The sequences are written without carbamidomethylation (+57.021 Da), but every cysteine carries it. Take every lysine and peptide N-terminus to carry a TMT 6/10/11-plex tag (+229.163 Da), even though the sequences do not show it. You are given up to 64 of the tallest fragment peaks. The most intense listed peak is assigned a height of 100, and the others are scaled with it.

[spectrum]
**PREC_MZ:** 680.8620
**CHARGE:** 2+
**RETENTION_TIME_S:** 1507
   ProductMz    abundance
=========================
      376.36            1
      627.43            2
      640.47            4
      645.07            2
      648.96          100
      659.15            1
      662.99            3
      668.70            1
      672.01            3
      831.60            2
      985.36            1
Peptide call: M[Oxidation]SEAYSAK (0.60); NADYYEK (0.20)
Observed mass: 1359.709 Da
Matched peaks under the best match:
376.36: y1
672.01: precursor-H2O++
985.36: b7

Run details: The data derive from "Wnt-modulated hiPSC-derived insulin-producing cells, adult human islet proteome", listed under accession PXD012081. The sample comes from Homo sapiens. Sample details: run type: fraction series; material: hiPSC-derived pancreatic endocrine cells and adult pancreatic islets (mixed in TMT pool); extract: basic pH reversed-phase peptide fraction. The sample was digested using trypsin. Which instrument and fragmentation? Orbitrap Fusion and CID. Fragment masses are of low resolution, good to about 0.5 m/z.